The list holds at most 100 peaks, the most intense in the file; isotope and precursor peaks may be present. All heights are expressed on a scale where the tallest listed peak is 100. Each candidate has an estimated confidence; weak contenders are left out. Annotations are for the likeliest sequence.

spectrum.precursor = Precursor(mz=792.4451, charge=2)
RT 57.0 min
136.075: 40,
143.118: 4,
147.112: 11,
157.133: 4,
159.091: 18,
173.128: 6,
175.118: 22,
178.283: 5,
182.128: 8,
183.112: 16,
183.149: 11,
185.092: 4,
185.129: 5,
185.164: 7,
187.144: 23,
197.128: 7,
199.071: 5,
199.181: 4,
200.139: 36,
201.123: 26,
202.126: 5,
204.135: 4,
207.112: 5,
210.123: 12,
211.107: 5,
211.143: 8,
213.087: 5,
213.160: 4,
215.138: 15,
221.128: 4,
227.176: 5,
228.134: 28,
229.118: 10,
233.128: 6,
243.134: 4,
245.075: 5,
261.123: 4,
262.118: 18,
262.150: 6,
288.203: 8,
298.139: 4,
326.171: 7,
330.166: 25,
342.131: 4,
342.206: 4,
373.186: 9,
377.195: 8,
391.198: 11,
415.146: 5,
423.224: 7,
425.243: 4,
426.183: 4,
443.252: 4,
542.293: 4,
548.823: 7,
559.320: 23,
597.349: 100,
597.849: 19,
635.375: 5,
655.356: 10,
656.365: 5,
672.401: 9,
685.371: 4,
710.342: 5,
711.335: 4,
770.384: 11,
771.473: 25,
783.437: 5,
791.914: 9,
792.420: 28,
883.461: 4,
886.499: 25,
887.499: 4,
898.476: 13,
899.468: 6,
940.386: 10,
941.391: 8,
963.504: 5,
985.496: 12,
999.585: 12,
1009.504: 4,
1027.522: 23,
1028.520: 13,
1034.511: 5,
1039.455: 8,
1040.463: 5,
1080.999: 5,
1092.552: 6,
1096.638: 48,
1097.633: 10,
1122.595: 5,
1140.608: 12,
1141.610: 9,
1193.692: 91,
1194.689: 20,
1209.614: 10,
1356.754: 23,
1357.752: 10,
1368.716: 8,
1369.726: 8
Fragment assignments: 136.075 [imm Y]; 173.128 [int(SL-CO)]; 175.118 [y1]; 183.112 [int(SL-H2O)]; 183.149 [int(PI-CO)]; 185.092 [int(PS)]; 185.164 [int(VL-CO)]; 200.139 [a2]; 201.123 [int(SL)]; 202.126 [int(SL) M+1]; 210.123 [b2-H2O]; 211.107 [b2-NH3]; 211.143 [int(PI)]; 213.160 [int(VL)]; 228.134 [b2]; 229.118 [int(IN(+0.98))]; 233.128 [int(YP-CO)]; 261.123 [int(YP)]; 262.150 [y2]; 326.171 [int(PIN(+0.98))]; 373.186 [b3-H2O]; 391.198 [b3]; 423.224 [int(PPIN(+0.98))]; 425.243 [int(PIN(+0.98)V)]; 542.293 [y5-NH3]; 548.823 [y10²⁺]; 559.320 [y5]; 597.349 [y11²⁺]; 597.849 [y11²⁺ M+1]; 635.375 [int(PPIN(+0.98)VL)]; 672.401 [y6]; 771.473 [y7]; 783.437 [precursor-H2O²⁺]; 886.499 [y8]; 887.499 [y8 M+1]; 999.585 [y9]; 1096.638 [y10]; 1097.633 [y10 M+1]; 1193.692 [y11]; 1194.689 [y11 M+1]; 1356.754 [y12]; 1357.752 [y12 M+1]
Best candidate: QVYPPIN(+0.98)VLPSLSR [99%]
Modifications: deamidation on N7
Elemental formula: C73H118N18O21
Precursor error: +2.4 ppm
Explained intensity: 61%
Bond coverage: 10 of 13
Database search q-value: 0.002
Observed mass: 1582.876 Da

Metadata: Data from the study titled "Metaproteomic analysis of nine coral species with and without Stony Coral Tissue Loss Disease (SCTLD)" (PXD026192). Metaproteomic survey of the coral holobiont in nine reef-building coral species sampled as apparently healthy colonies or colonies with Stony Coral Tissue Loss Disease (SCTLD), to find molecular traits of disease progression shared across species. The runs here cover six species. Sample conditions: organism: Pseudodiploria clivosa; material: coral nubbin (tissue with skeleton). Digestion protease: trypsin. These spectra were measured on Orbitrap Fusion Lumos.